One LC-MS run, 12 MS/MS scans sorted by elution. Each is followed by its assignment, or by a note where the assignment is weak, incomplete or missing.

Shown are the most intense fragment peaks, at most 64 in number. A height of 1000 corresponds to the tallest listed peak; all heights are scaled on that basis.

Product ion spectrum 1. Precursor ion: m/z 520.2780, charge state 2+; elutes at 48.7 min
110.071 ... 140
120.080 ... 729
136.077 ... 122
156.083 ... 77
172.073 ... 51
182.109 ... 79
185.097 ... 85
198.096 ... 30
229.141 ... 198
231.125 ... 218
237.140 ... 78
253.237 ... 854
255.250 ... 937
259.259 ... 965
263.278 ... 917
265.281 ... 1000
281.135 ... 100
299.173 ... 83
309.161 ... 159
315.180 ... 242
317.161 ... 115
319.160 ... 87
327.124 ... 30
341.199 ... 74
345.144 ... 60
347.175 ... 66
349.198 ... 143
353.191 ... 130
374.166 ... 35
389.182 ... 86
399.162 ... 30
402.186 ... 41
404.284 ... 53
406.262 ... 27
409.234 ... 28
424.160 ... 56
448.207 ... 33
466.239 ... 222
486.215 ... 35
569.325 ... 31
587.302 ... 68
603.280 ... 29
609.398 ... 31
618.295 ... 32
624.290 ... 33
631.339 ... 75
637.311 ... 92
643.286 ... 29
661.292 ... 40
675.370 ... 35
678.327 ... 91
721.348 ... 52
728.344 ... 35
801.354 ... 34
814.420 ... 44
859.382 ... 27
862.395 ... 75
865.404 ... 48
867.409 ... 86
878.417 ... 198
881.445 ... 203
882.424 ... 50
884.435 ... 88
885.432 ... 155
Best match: [TMTpro]-GPDGFSR (confidence 0.90)
Modifications: a TMTpro tag on the N-terminus
Monoisotopic mass: 1038.5419 Da
Bond coverage: 3 of 6
Marked peaks:
110.071 ... 140 ?
120.080 ... 729 Imm-F
136.077 ... 122 ?
156.083 ... 77 ?
172.073 ... 51 ?
182.109 ... 79 ?
185.097 ... 85 ?
198.096 ... 30 ?
229.141 ... 198 ?
231.125 ... 218 ?
237.140 ... 78 ?
253.237 ... 854 ?
255.250 ... 937 ?
259.259 ... 965 ?
263.278 ... 917 ?
265.281 ... 1000 ?
281.135 ... 100 ?
299.173 ... 83 ?
309.161 ... 159 ?
315.180 ... 242 ?
317.161 ... 115 ?
319.160 ... 87 ?
327.124 ... 30 ?
341.199 ... 74 ?
345.144 ... 60 ?
347.175 ... 66 ?
349.198 ... 143 ?
353.191 ... 130 ?
374.166 ... 35 ?
389.182 ... 86 ?
399.162 ... 30 ?
402.186 ... 41 ?
404.284 ... 53 ?
406.262 ... 27 ?
409.234 ... 28 ?
424.160 ... 56 ?
448.207 ... 33 ?
466.239 ... 222 y4
486.215 ... 35 ?
569.325 ... 31 ?
587.302 ... 68 ?
603.280 ... 29 ?
609.398 ... 31 ?
618.295 ... 32 ?
624.290 ... 33 ?
631.339 ... 75 b4
637.311 ... 92 ?
643.286 ... 29 ?
661.292 ... 40 y6-NH3
675.370 ... 35 ?
678.327 ... 91 y6
721.348 ... 52 ?
728.344 ... 35 ?
801.354 ... 34 ?
814.420 ... 44 ?
859.382 ... 27 ?
862.395 ... 75 ?
865.404 ... 48 ?
867.409 ... 86 ?
878.417 ... 198 ?
881.445 ... 203 ?
882.424 ... 50 ?
884.435 ... 88 ?
885.432 ... 155 ?

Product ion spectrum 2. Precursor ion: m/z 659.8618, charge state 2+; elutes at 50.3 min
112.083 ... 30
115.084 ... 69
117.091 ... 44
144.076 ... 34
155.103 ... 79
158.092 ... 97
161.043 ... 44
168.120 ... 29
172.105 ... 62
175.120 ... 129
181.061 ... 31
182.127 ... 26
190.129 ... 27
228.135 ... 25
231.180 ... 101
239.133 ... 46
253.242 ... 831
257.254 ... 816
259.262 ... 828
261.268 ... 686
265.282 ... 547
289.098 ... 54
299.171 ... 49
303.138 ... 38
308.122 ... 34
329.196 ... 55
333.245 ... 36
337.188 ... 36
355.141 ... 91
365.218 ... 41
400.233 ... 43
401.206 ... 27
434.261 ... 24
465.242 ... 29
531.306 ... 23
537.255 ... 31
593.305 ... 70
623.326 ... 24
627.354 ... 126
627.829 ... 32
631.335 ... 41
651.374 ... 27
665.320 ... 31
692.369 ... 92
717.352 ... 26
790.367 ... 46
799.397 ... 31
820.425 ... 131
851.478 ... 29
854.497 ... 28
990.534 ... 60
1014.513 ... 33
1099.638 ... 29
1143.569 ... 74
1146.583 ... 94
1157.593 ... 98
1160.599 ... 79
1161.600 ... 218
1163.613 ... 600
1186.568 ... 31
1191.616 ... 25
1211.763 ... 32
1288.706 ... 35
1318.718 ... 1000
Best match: [TMTpro]-C[Carbamidomethyl]QVQVAPGR (confidence 0.90)
Modifications: a TMTpro tag on the N-terminus and carbamidomethylation on C1
Monoisotopic mass: 1317.7148 Da
Bond coverage: 7 of 8
Organism: Cricetulus griseus
Marked peaks:
112.083 ... 30 ?
115.084 ... 69 ?
117.091 ... 44 ?
144.076 ... 34 ?
155.103 ... 79 ?
158.092 ... 97 y1-NH3
161.043 ... 44 ?
168.120 ... 29 ?
172.105 ... 62 ?
175.120 ... 129 y1
181.061 ... 31 ?
182.127 ... 26 ?
190.129 ... 27 ?
228.135 ... 25 ?
231.180 ... 101 ?
239.133 ... 46 ?
253.242 ... 831 ?
257.254 ... 816 ?
259.262 ... 828 ?
261.268 ... 686 ?
265.282 ... 547 ?
289.098 ... 54 ?
299.171 ... 49 ?
303.138 ... 38 ?
308.122 ... 34 ?
329.196 ... 55 y3
333.245 ... 36 ?
337.188 ... 36 ?
355.141 ... 91 ?
365.218 ... 41 ?
400.233 ... 43 y4
401.206 ... 27 ?
434.261 ... 24 ?
465.242 ... 29 b1
531.306 ... 23 ?
537.255 ... 31 ?
593.305 ... 70 b2
623.326 ... 24 ?
627.354 ... 126 y6
627.829 ... 32 ?
631.335 ... 41 ?
651.374 ... 27 ?
665.320 ... 31 ?
692.369 ... 92 b3
717.352 ... 26 ?
790.367 ... 46 ?
799.397 ... 31 ?
820.425 ... 131 b4
851.478 ... 29 ?
854.497 ... 28 y8
990.534 ... 60 b6
1014.513 ... 33 ?
1099.638 ... 29 ?
1143.569 ... 74 ?
1146.583 ... 94 ?
1157.593 ... 98 ?
1160.599 ... 79 ?
1161.600 ... 218 ?
1163.613 ... 600 ?
1186.568 ... 31 ?
1191.616 ... 25 ?
1211.763 ... 32 ?
1288.706 ... 35 ?
1318.718 ... 1000 precursor

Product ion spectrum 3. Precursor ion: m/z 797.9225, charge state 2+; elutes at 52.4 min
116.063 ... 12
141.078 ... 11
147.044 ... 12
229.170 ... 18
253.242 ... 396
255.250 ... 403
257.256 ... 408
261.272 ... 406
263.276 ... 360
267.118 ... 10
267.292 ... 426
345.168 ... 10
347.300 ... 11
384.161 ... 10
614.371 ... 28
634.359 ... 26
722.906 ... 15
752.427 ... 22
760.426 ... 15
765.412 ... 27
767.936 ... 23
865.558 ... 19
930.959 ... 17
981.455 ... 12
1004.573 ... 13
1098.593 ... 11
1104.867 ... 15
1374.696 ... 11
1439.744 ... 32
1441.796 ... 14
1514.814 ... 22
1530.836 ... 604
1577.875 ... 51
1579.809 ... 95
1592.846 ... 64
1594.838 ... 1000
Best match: [TMTpro]-QSNAM[Oxidation]EYK[TMTpro] (confidence 0.90)
Modifications: a TMTpro tag on the N-terminus, oxidation on M5 and a TMTpro tag on K8
Monoisotopic mass: 1593.8318 Da
Bond coverage: 2 of 7
Marked peaks:
116.063 ... 12 ?
141.078 ... 11 ?
147.044 ... 12 ?
229.170 ... 18 ?
253.242 ... 396 ?
255.250 ... 403 ?
257.256 ... 408 ?
261.272 ... 406 ?
263.276 ... 360 ?
267.118 ... 10 ?
267.292 ... 426 ?
345.168 ... 10 ?
347.300 ... 11 ?
384.161 ... 10 ?
614.371 ... 28 ?
634.359 ... 26 b3
722.906 ... 15 ?
752.427 ... 22 ?
760.426 ... 15 ?
765.412 ... 27 ?
767.936 ... 23 ?
865.558 ... 19 ?
930.959 ... 17 ?
981.455 ... 12 b6
1004.573 ... 13 ?
1098.593 ... 11 ?
1104.867 ... 15 ?
1374.696 ... 11 ?
1439.744 ... 32 ?
1441.796 ... 14 ?
1514.814 ... 22 ?
1530.836 ... 604 ?
1577.875 ... 51 ?
1579.809 ... 95 ?
1592.846 ... 64 ?
1594.838 ... 1000 precursor

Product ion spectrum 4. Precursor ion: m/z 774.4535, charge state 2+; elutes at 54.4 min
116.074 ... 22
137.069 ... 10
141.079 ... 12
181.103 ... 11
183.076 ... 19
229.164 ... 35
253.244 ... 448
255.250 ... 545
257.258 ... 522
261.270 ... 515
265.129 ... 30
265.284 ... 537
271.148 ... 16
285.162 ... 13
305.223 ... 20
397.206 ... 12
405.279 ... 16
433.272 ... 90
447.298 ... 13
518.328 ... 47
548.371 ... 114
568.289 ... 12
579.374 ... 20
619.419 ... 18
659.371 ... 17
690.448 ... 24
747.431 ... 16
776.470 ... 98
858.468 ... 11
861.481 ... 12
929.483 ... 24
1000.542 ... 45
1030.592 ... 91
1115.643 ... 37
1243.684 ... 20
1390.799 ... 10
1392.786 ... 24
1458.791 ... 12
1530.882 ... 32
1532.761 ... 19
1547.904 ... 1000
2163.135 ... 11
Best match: [TMTpro]-QPEAQAAPK[TMTpro] (confidence 0.90)
Modifications: a TMTpro tag on the N-terminus and a TMTpro tag on K9
Monoisotopic mass: 1546.8964 Da
Bond coverage: 5 of 8
Marked peaks:
116.074 ... 22 ?
137.069 ... 10 ?
141.079 ... 12 ?
181.103 ... 11 ?
183.076 ... 19 ?
229.164 ... 35 ?
253.244 ... 448 ?
255.250 ... 545 ?
257.258 ... 522 ?
261.270 ... 515 ?
265.129 ... 30 ?
265.284 ... 537 ?
271.148 ... 16 ?
285.162 ... 13 ?
305.223 ... 20 ?
397.206 ... 12 ?
405.279 ... 16 a1
433.272 ... 90 b1
447.298 ... 13 ?
518.328 ... 47 ?
548.371 ... 114 y2
568.289 ... 12 ?
579.374 ... 20 ?
619.419 ... 18 y3
659.371 ... 17 b3
690.448 ... 24 y4
747.431 ... 16 ?
776.470 ... 98 ?
858.468 ... 11 b5
861.481 ... 12 ?
929.483 ... 24 ?
1000.542 ... 45 b7
1030.592 ... 91 ?
1115.643 ... 37 y8
1243.684 ... 20 ?
1390.799 ... 10 ?
1392.786 ... 24 ?
1458.791 ... 12 ?
1530.882 ... 32 ?
1532.761 ... 19 ?
1547.904 ... 1000 precursor
2163.135 ... 11 ?

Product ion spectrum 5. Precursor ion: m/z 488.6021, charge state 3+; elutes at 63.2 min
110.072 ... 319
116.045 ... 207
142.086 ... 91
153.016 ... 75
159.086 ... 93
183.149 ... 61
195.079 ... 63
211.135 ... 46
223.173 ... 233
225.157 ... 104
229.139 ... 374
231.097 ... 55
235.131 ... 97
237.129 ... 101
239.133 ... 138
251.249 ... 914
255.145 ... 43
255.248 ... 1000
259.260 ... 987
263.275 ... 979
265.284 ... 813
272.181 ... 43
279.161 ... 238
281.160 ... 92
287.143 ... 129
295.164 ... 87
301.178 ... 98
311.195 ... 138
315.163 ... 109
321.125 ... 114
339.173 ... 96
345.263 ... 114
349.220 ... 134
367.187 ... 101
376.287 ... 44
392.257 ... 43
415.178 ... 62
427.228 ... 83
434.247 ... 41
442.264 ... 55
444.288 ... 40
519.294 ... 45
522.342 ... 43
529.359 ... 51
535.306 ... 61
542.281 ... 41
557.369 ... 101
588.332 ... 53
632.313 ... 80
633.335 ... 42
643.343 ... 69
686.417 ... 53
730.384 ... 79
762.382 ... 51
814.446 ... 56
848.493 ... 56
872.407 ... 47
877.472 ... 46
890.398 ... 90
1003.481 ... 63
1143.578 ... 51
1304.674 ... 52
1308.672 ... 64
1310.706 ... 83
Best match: [TMTpro]-RLEESLC[Carbamidomethyl]PR (confidence 0.90)
Modifications: a TMTpro tag on the N-terminus and carbamidomethylation on C7
Monoisotopic mass: 1462.7887 Da
Bond coverage: 3 of 8
Organism: Cricetulus griseus
Marked peaks:
110.072 ... 319 ?
116.045 ... 207 ?
142.086 ... 91 ?
153.016 ... 75 ?
159.086 ... 93 ?
183.149 ... 61 ?
195.079 ... 63 ?
211.135 ... 46 ?
223.173 ... 233 ?
225.157 ... 104 ?
229.139 ... 374 ?
231.097 ... 55 ?
235.131 ... 97 ?
237.129 ... 101 ?
239.133 ... 138 ?
251.249 ... 914 ?
255.145 ... 43 y2-NH3
255.248 ... 1000 ?
259.260 ... 987 ?
263.275 ... 979 ?
265.284 ... 813 ?
272.181 ... 43 ?
279.161 ... 238 ?
281.160 ... 92 ?
287.143 ... 129 ?
295.164 ... 87 ?
301.178 ... 98 ?
311.195 ... 138 ?
315.163 ... 109 ?
321.125 ... 114 ?
339.173 ... 96 ?
345.263 ... 114 ?
349.220 ... 134 ?
367.187 ... 101 ?
376.287 ... 44 ?
392.257 ... 43 ?
415.178 ... 62 y3-NH3
427.228 ... 83 ?
434.247 ... 41 ?
442.264 ... 55 ?
444.288 ... 40 ?
519.294 ... 45 ?
522.342 ... 43 ?
529.359 ... 51 ?
535.306 ... 61 ?
542.281 ... 41 ?
557.369 ... 101 b2-NH3
588.332 ... 53 ?
632.313 ... 80 y5
633.335 ... 42 ?
643.343 ... 69 ?
686.417 ... 53 b3-NH3
730.384 ... 79 ?
762.382 ... 51 ?
814.446 ... 56 ?
848.493 ... 56 ?
872.407 ... 47 y7-H2O
877.472 ... 46 ?
890.398 ... 90 y7
1003.481 ... 63 y8
1143.578 ... 51 ?
1304.674 ... 52 ?
1308.672 ... 64 ?
1310.706 ... 83 ?

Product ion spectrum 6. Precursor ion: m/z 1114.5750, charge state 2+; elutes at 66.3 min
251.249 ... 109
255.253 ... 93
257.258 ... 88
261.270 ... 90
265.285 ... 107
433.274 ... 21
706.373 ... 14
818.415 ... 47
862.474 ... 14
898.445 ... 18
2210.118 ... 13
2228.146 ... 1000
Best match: [TMTpro]-QPC[Carbamidomethyl]QPPPQEPC[Carbamidomethyl]GPK[TMTpro] (confidence 0.60) / other (confidence 0.40)
Marked peaks:
251.249 ... 109 ?
255.253 ... 93 ?
257.258 ... 88 ?
261.270 ... 90 ?
265.285 ... 107 ?
433.274 ... 21 b1
706.373 ... 14 ?
818.415 ... 47 b4
862.474 ... 14 y5
898.445 ... 18 y13^2+
2210.118 ... 13 ?
2228.146 ... 1000 precursor

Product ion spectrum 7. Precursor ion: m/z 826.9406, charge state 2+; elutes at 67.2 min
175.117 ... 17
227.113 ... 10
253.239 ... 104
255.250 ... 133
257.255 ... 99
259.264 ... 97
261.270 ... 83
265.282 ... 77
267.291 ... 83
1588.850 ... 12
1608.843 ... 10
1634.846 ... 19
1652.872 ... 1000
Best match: [TMTpro]-TASGSSVTSLEGPR (confidence 0.60) / other (confidence 0.40)
Marked peaks:
175.117 ... 17 y1
227.113 ... 10 ?
253.239 ... 104 ?
255.250 ... 133 ?
257.255 ... 99 ?
259.264 ... 97 ?
261.270 ... 83 ?
265.282 ... 77 ?
267.291 ... 83 ?
1588.850 ... 12 ?
1608.843 ... 10 ?
1634.846 ... 19 ?
1652.872 ... 1000 precursor

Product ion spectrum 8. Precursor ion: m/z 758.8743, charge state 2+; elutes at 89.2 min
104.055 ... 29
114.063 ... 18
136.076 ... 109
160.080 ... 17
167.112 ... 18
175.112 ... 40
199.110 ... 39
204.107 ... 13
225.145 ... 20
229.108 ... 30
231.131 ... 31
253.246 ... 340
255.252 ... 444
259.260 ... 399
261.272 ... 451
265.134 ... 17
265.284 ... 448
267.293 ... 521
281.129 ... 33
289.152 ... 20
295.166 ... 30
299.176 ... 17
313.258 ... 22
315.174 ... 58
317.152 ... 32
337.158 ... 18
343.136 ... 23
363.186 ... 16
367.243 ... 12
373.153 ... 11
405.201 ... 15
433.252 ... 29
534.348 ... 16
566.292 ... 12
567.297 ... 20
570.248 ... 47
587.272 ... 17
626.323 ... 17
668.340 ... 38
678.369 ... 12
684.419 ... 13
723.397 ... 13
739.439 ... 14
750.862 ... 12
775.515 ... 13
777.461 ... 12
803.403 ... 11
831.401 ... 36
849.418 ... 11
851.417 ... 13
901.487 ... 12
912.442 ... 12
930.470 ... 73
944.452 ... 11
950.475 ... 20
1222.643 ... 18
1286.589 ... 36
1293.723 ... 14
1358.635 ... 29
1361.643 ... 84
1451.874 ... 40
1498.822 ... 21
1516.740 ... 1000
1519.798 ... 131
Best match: [TMTpro]-MMTYVPEGER (confidence 0.90)
Modifications: a TMTpro tag on the N-terminus
Monoisotopic mass: 1515.7386 Da
Bond coverage: 4 of 9
Marked peaks:
104.055 ... 29 Imm-M
114.063 ... 18 ?
136.076 ... 109 Imm-Y
160.080 ... 17 ?
167.112 ... 18 ?
175.112 ... 40 ?
199.110 ... 39 ?
204.107 ... 13 ?
225.145 ... 20 ?
229.108 ... 30 ?
231.131 ... 31 ?
253.246 ... 340 ?
255.252 ... 444 ?
259.260 ... 399 ?
261.272 ... 451 ?
265.134 ... 17 ?
265.284 ... 448 ?
267.293 ... 521 ?
281.129 ... 33 ?
289.152 ... 20 ?
295.166 ... 30 ?
299.176 ... 17 ?
313.258 ... 22 ?
315.174 ... 58 ?
317.152 ... 32 ?
337.158 ... 18 ?
343.136 ... 23 ?
363.186 ... 16 ?
367.243 ... 12 ?
373.153 ... 11 ?
405.201 ... 15 ?
433.252 ... 29 ?
534.348 ... 16 ?
566.292 ... 12 ?
567.297 ... 20 b2
570.248 ... 47 y5-NH3
587.272 ... 17 y5
626.323 ... 17 ?
668.340 ... 38 b3
678.369 ... 12 ?
684.419 ... 13 ?
723.397 ... 13 ?
739.439 ... 14 ?
750.862 ... 12 ?
775.515 ... 13 ?
777.461 ... 12 ?
803.403 ... 11 a4
831.401 ... 36 b4
849.418 ... 11 y7
851.417 ... 13 ?
901.487 ... 12 ?
912.442 ... 12 ?
930.470 ... 73 b5
944.452 ... 11 ?
950.475 ... 20 y8
1222.643 ... 18 ?
1286.589 ... 36 ?
1293.723 ... 14 ?
1358.635 ... 29 ?
1361.643 ... 84 ?
1451.874 ... 40 ?
1498.822 ... 21 ?
1516.740 ... 1000 precursor
1519.798 ... 131 ?

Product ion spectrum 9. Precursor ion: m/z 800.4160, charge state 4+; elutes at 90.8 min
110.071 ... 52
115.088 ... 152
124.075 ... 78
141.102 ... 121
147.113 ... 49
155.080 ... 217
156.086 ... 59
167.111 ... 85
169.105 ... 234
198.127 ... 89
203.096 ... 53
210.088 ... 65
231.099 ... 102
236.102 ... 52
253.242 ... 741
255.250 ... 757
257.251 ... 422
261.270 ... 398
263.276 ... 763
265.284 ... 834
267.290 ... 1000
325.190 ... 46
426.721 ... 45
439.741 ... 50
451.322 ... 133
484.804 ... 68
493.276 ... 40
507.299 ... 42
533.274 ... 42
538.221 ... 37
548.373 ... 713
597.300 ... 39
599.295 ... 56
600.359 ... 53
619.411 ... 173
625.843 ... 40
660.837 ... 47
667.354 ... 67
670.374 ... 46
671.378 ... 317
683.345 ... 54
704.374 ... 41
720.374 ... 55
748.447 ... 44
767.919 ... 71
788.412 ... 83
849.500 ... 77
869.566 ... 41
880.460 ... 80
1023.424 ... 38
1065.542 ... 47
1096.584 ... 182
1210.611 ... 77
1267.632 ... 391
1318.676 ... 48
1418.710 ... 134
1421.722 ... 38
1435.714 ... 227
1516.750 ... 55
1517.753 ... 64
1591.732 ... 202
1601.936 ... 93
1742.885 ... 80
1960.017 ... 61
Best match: [TMTpro]-HSAAPQAENGPAVGPAVTTSMATEAPK[TMTpro] (confidence 0.90)
Modifications: a TMTpro tag on the N-terminus and a TMTpro tag on K27
Monoisotopic mass: 3197.6636 Da
Bond coverage: 12 of 26
Marked peaks:
110.071 ... 52 Imm-H
115.088 ... 152 ?
124.075 ... 78 ?
141.102 ... 121 ?
147.113 ... 49 ?
155.080 ... 217 ?
156.086 ... 59 ?
167.111 ... 85 ?
169.105 ... 234 ?
198.127 ... 89 ?
203.096 ... 53 ?
210.088 ... 65 ?
231.099 ... 102 ?
236.102 ... 52 ?
253.242 ... 741 ?
255.250 ... 757 ?
257.251 ... 422 ?
261.270 ... 398 ?
263.276 ... 763 ?
265.284 ... 834 ?
267.290 ... 1000 ?
325.190 ... 46 ?
426.721 ... 45 ?
439.741 ... 50 b6-H2O^2+
451.322 ... 133 y1
484.804 ... 68 ?
493.276 ... 40 int(PAVGPA)
507.299 ... 42 ?
533.274 ... 42 ?
538.221 ... 37 ?
548.373 ... 713 y2
597.300 ... 39 b9-NH3^2+
599.295 ... 56 ?
600.359 ... 53 ?
619.411 ... 173 y3
625.843 ... 40 ?
660.837 ... 47 ?
667.354 ... 67 ?
670.374 ... 46 ?
671.378 ... 317 b4
683.345 ... 54 ?
704.374 ... 41 ?
720.374 ... 55 ?
748.447 ... 44 y4
767.919 ... 71 ?
788.412 ... 83 ?
849.500 ... 77 y5
869.566 ... 41 ?
880.460 ... 80 b16^2+
1023.424 ... 38 ?
1065.542 ... 47 b20-H2O^2+
1096.584 ... 182 b8
1210.611 ... 77 b9
1267.632 ... 391 b10
1318.676 ... 48 ?
1418.710 ... 134 b12-NH3
1421.722 ... 38 ?
1435.714 ... 227 b12
1516.750 ... 55 ?
1517.753 ... 64 b13-NH3
1591.732 ... 202 ?
1601.936 ... 93 ?
1742.885 ... 80 b16-NH3
1960.017 ... 61 b18

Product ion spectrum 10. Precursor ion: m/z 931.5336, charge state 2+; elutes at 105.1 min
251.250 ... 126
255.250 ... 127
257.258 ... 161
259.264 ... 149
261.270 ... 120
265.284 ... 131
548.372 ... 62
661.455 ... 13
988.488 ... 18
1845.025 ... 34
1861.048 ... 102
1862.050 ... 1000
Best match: [TMTpro]-AEGPDVDVNLPK[TMTpro] (confidence 0.90)
Modifications: a TMTpro tag on the N-terminus and a TMTpro tag on K12
Monoisotopic mass: 1861.0442 Da
Bond coverage: 3 of 11
Marked peaks:
251.250 ... 126 ?
255.250 ... 127 ?
257.258 ... 161 ?
259.264 ... 149 ?
261.270 ... 120 ?
265.284 ... 131 ?
548.372 ... 62 y2
661.455 ... 13 y3
988.488 ... 18 b7
1845.025 ... 34 ?
1861.048 ... 102 ?
1862.050 ... 1000 precursor

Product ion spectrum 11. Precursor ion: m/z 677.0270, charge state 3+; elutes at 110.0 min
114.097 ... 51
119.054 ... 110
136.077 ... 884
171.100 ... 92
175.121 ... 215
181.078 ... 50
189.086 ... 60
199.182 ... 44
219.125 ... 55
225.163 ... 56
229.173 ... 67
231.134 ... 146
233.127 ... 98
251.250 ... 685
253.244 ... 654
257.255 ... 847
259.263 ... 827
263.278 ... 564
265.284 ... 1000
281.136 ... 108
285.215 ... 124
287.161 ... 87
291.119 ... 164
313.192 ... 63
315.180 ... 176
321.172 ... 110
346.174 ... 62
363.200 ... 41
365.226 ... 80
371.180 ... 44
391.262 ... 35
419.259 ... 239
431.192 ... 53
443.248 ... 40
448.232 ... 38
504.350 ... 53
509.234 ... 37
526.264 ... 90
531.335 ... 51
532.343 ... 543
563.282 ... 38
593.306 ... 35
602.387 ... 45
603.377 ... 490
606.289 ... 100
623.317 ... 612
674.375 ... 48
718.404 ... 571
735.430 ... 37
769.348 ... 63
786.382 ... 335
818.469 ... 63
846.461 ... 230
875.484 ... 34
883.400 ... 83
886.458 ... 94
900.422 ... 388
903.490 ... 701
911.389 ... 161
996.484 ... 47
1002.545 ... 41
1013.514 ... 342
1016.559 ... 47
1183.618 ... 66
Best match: [TMTpro]-NLADQGIINYPYSTR (confidence 0.99)
Modifications: a TMTpro tag on the N-terminus
Monoisotopic mass: 2028.0601 Da
Bond coverage: 13 of 14
Marked peaks:
114.097 ... 51 ?
119.054 ... 110 ?
136.077 ... 884 Imm-Y
171.100 ... 92 ?
175.121 ... 215 y1
181.078 ... 50 ?
189.086 ... 60 int(ST)
199.182 ... 44 ?
219.125 ... 55 ?
225.163 ... 56 ?
229.173 ... 67 ?
231.134 ... 146 ?
233.127 ... 98 ?
251.250 ... 685 ?
253.244 ... 654 ?
257.255 ... 847 ?
259.263 ... 827 ?
263.278 ... 564 ?
265.284 ... 1000 ?
281.136 ... 108 ?
285.215 ... 124 ?
287.161 ... 87 ?
291.119 ... 164 ?
313.192 ... 63 ?
315.180 ... 176 ?
321.172 ... 110 ?
346.174 ... 62 y3-NH3
363.200 ... 41 y3
365.226 ... 80 ?
371.180 ... 44 ?
391.262 ... 35 a1
419.259 ... 239 b1
431.192 ... 53 ?
443.248 ... 40 ?
448.232 ... 38 ?
504.350 ... 53 a2
509.234 ... 37 y4-NH3
526.264 ... 90 y4
531.335 ... 51 ?
532.343 ... 543 b2
563.282 ... 38 ?
593.306 ... 35 ?
602.387 ... 45 ?
603.377 ... 490 b3
606.289 ... 100 y5-NH3
623.317 ... 612 y5
674.375 ... 48 ?
718.404 ... 571 b4
735.430 ... 37 ?
769.348 ... 63 y6-NH3
786.382 ... 335 y6
818.469 ... 63 a5
846.461 ... 230 b5
875.484 ... 34 ?
883.400 ... 83 y7-NH3
886.458 ... 94 b6-NH3
900.422 ... 388 y7
903.490 ... 701 b6
911.389 ... 161 ?
996.484 ... 47 y8-NH3
1002.545 ... 41 ?
1013.514 ... 342 y8
1016.559 ... 47 b7
1183.618 ... 66 y10

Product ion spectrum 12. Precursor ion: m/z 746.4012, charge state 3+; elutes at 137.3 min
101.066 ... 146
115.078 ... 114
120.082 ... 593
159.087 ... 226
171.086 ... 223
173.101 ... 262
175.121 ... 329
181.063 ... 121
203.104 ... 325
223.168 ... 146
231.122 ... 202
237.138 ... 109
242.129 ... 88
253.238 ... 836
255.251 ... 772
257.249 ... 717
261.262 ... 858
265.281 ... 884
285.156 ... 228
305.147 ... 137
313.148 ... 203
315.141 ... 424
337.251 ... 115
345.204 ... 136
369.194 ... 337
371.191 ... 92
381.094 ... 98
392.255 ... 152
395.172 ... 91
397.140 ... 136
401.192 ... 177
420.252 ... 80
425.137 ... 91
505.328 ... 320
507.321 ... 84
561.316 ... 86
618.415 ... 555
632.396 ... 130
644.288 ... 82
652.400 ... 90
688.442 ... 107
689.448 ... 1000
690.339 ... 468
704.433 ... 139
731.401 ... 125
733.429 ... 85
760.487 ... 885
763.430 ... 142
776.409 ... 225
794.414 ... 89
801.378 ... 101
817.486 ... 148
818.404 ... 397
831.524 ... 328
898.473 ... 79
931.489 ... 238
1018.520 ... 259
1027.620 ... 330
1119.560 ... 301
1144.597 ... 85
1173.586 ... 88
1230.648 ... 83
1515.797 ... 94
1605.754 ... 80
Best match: [TMTpro]-SLLAAAESATSLQGSELER (confidence 0.99)
Modifications: a TMTpro tag on the N-terminus
Monoisotopic mass: 2236.1871 Da
Bond coverage: 11 of 18
Organism: Cricetulus griseus
Marked peaks:
101.066 ... 146 ?
115.078 ... 114 ?
120.082 ... 593 ?
159.087 ... 226 ?
171.086 ... 223 ?
173.101 ... 262 ?
175.121 ... 329 y1
181.063 ... 121 ?
203.104 ... 325 ?
223.168 ... 146 ?
231.122 ... 202 ?
237.138 ... 109 ?
242.129 ... 88 ?
253.238 ... 836 ?
255.251 ... 772 ?
257.249 ... 717 ?
261.262 ... 858 ?
265.281 ... 884 ?
285.156 ... 228 ?
305.147 ... 137 ?
313.148 ... 203 ?
315.141 ... 424 ?
337.251 ... 115 ?
345.204 ... 136 ?
369.194 ... 337 ?
371.191 ... 92 ?
381.094 ... 98 ?
392.255 ... 152 ?
395.172 ... 91 ?
397.140 ... 136 ?
401.192 ... 177 y7-NH3^2+
420.252 ... 80 ?
425.137 ... 91 ?
505.328 ... 320 b2
507.321 ... 84 ?
561.316 ... 86 ?
618.415 ... 555 b3
632.396 ... 130 ?
644.288 ... 82 ?
652.400 ... 90 ?
688.442 ... 107 ?
689.448 ... 1000 b4
690.339 ... 468 y6
704.433 ... 139 ?
731.401 ... 125 ?
733.429 ... 85 ?
760.487 ... 885 b5
763.430 ... 142 ?
776.409 ... 225 ?
794.414 ... 89 ?
801.378 ... 101 y7-NH3
817.486 ... 148 ?
818.404 ... 397 y7
831.524 ... 328 b6
898.473 ... 79 ?
931.489 ... 238 y8
1018.520 ... 259 y9
1027.620 ... 330 ?
1119.560 ... 301 y10
1144.597 ... 85 ?
1173.586 ... 88 y11-NH3
1230.648 ... 83 ?
1515.797 ... 94 ?
1605.754 ... 80 ?

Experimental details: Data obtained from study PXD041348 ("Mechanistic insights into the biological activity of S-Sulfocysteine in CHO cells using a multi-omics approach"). Biological source: Cricetulus griseus. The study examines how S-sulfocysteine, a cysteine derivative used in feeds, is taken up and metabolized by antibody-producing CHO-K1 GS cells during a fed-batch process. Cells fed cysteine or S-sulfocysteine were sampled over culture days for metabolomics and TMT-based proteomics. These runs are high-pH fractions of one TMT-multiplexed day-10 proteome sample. Sample conditions: run type: fraction series; strain: CHO-K1 GS; material: cells; extract: tryptic peptides, high pH reversed-phase fraction; fraction: fraction 2. Enzyme: trypsin. Acquired on timsTOF Pro.